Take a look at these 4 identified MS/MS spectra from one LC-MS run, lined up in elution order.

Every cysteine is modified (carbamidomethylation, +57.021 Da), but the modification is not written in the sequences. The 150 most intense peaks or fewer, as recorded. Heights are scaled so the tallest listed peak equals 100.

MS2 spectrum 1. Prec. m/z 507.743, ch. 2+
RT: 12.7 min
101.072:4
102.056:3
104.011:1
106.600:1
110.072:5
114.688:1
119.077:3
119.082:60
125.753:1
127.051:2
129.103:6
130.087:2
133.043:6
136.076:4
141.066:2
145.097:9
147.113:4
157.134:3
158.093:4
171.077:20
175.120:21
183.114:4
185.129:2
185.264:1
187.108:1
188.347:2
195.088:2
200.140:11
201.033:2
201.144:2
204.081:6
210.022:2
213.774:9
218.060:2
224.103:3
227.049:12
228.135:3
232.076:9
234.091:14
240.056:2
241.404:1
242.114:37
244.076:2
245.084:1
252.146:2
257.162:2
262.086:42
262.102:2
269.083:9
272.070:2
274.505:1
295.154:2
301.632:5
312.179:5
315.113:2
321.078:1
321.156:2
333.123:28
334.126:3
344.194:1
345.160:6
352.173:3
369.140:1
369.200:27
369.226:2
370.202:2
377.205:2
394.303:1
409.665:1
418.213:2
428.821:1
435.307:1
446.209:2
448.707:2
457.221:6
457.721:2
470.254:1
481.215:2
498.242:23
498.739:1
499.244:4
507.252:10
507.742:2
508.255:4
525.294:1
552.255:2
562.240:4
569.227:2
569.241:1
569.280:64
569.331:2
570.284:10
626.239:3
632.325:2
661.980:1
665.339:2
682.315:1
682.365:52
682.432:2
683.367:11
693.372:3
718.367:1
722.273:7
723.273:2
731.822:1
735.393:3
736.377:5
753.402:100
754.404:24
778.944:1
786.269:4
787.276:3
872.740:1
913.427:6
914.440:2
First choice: TCALAEGHR (firm, 99%)
PTMs: only the fixed ones
Peak identities: immonium E at 102.06 | immonium H at 110.07 | immonium C(cam) at 133.04 | internal AL-CO at 157.13 | y1-NH3+ at 158.09 | y1+ at 175.12 | internal AL at 185.13 | internal GH at 195.09 | internal CA-CO at 204.08 | internal CA at 232.08 | a2+ at 234.09 | b2-H2O+ at 244.08 | b2+ at 262.09 | y2-NH3+ at 295.15 | y2+ at 312.18 | b3-H2O+ at 315.11 | b3+ at 333.12 | b3+ isotope at 334.13 | internal CAL at 345.16 | y3-NH3+ at 352.17 | y3+ at 369.20 | y3+ isotope at 370.20 | y7++ at 377.21 | a4+ at 418.21 | b4+ at 446.21 | y8-NH3++ at 448.71 | y8++ at 457.22 | y8++ isotope at 457.72 | y4-NH3+ at 481.22 | y4+ at 498.24 | y4+ isotope at 499.24 | precursor++ at 507.74 | y5-NH3+ at 552.26 | y5+ at 569.28 | y5+ isotope at 570.28 | y6-NH3+ at 665.34 | y6+ at 682.37 | y6+ isotope at 683.37 | y7-H2O+ at 735.39 | y7-NH3+ at 736.38 | y7+ at 753.40 | y7+ isotope at 754.40 | y8+ at 913.43

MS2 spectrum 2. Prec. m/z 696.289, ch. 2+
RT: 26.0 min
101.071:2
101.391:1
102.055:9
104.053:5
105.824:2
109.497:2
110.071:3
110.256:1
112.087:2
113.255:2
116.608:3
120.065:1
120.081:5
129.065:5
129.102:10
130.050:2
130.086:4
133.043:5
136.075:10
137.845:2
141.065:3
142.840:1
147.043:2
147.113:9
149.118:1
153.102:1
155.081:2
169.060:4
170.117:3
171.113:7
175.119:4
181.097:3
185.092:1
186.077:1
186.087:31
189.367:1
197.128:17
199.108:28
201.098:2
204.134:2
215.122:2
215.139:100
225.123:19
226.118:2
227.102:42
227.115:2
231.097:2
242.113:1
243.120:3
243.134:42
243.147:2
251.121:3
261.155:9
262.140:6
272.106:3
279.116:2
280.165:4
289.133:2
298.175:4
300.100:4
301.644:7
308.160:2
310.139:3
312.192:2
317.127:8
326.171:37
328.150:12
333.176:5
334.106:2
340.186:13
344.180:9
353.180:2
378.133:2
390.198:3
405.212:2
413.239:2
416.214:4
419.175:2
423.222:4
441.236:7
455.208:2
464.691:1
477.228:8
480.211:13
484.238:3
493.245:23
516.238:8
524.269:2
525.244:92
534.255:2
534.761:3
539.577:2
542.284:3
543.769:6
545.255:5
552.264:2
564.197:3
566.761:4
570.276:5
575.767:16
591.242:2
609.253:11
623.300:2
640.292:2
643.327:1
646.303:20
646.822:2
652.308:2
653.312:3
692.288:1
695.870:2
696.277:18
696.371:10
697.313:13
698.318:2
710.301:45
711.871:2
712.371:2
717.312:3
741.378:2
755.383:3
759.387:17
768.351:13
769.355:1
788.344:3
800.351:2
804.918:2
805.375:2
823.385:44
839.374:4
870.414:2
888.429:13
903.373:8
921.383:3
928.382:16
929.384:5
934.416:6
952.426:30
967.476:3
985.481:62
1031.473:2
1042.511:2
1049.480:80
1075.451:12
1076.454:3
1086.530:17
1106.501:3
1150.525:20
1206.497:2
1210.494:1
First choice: ANMFCAGYSEGGK (good, 90%)
PTMs: only the fixed ones
Peak identities: immonium E at 102.06 | immonium M at 104.05 | immonium F at 120.08 | y1-H2O+ at 129.10 | y1-NH3+ at 130.09 | immonium C(cam) at 133.04 | immonium Y at 136.08 | y1+ at 147.11 | b2-NH3+ at 169.06 | b2+ at 186.09 | y2+ at 204.13 | y3+ at 261.16 | a3+ at 289.13 | b3-NH3+ at 300.10 | b3+ at 317.13 | y4+ at 390.20 | y9++ at 464.69 | y5+ at 477.23 | y6+ at 640.29 | y8+ at 768.35 | y8+ isotope at 769.36 | y9+ at 928.38 | y9+ isotope at 929.38 | y10+ at 1075.45 | y10+ isotope at 1076.45 | y11+ at 1206.50

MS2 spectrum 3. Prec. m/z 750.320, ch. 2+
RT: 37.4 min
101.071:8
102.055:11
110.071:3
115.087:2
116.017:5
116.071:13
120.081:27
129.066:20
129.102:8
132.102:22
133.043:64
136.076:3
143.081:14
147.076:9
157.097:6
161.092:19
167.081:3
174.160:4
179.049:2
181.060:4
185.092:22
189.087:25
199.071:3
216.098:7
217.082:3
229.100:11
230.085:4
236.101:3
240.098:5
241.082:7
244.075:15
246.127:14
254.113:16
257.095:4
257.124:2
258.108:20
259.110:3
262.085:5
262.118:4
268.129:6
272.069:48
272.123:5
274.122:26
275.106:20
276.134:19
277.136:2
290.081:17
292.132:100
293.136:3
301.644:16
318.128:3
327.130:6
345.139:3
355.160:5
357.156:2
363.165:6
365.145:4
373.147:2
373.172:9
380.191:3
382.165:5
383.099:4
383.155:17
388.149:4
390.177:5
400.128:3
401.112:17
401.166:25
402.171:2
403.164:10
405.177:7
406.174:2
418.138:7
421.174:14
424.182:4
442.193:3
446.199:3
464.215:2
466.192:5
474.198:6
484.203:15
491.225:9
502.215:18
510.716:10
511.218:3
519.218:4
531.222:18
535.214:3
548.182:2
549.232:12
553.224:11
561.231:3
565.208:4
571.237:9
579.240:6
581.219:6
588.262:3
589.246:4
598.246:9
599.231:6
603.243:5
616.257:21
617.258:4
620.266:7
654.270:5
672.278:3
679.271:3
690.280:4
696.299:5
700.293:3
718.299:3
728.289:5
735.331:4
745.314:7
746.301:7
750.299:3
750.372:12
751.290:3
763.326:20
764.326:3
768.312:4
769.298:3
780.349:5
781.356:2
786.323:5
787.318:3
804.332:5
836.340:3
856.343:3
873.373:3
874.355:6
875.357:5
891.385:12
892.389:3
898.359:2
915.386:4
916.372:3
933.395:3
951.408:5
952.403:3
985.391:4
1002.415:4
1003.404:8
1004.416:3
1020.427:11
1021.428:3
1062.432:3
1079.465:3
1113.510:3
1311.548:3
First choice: STPSSETNFQECL (good, 95%)
PTMs: only the fixed ones
Peak identities: immonium Q at 101.07 | immonium E at 102.06 | immonium F at 120.08 | y1+ at 132.10 | immonium C(cam) at 133.04 | a2+ at 161.09 | b2+ at 189.09 | internal PSS-H2O at 254.11 | b3-H2O+ at 268.13 | internal PSS at 272.12 | y2-H2O+ at 274.12 | y2+ at 292.13 | y2+ isotope at 293.14 | internal SET at 318.13 | internal ETN-H2O at 327.13 | internal ETN at 345.14 | b4-H2O+ at 355.16 | internal TNF at 363.17 | b4+ at 373.17 | internal NFQ at 390.18 | internal QEC-H2O at 400.13 | internal PSSE at 401.17 | internal PSSE isotope at 402.17 | y3-H2O+ at 403.16 | internal FQE at 405.18 | internal QEC at 418.14 | y3+ at 421.17 | b5-H2O+ at 442.19 | internal TNFQ at 491.23 | internal PSSET at 502.22 | internal NFQE at 519.22 | y4-H2O+ at 531.22 | y4+ at 549.23 | internal FQEC at 565.21 | b6-H2O+ at 571.24 | b6+ at 589.25 | internal PSSETN at 616.26 | internal PSSETN isotope at 617.26 | b7-H2O+ at 672.28 | y5-NH3+ at 679.27 | y5+ at 696.30 | b8-H2O+ at 786.32 | b8+ at 804.33 | b9-H2O+ at 933.40 | b9+ at 951.41 | b10-NH3+ at 1062.43 | b10+ at 1079.47 | y11+ at 1311.55

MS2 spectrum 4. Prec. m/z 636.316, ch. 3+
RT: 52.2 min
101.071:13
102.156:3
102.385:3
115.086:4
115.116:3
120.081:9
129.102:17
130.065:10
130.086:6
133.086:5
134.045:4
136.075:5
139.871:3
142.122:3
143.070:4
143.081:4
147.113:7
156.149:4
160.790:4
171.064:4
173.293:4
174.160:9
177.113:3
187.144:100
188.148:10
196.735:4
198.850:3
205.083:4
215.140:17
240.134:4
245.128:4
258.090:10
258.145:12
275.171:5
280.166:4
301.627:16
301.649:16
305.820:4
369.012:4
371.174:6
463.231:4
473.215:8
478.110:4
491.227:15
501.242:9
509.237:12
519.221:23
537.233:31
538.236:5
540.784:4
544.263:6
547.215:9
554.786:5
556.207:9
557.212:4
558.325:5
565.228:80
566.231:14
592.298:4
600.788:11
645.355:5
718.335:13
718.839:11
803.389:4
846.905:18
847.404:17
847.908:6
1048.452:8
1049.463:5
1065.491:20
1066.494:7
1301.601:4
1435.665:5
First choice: TISGLPCLPWDSPSVQK plus a sodium ion in place of a proton (+21.982 Da), site not determined (good, 90%)
Peak identities: immonium Q at 101.07 | y1-H2O+ at 129.10 | y1-NH3+ at 130.09 | y1+ at 147.11 | a2+ at 187.14 | a2+ isotope at 188.15 | b2+ at 215.14 | y2-NH3+ at 258.15 | y2+ at 275.17 | internal LPC at 371.17 | y5+ at 558.33 | y6+ at 645.36 | y12++ at 718.34 | y12++ isotope at 718.84 | y14++ at 803.39 | y15++ at 846.91 | y15++ isotope at 847.40 | y15++ 2nd isotope at 847.91 | y9+ at 1065.49 | y9+ isotope at 1066.49 | y12+ at 1435.67

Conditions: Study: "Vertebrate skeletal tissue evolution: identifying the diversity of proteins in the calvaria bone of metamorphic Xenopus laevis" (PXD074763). In terms of species, the sample is from Xenopus laevis. Stage NF60 calvaria cleaned with collagenase/trypsin and dried, chondroitinase-treated, then extracted sequentially with 4 M guanidine (E1) and 0.5 M EDTA (E2). SP3 cleanup and trypsin digestion, reversed-phase nanoLC on UltiMate 3000 with Q Exactive HF-X, HCD. The peptides result from digestion with trypsin. Mass spectrometer Q Exactive HF-X, fragmentation HCD.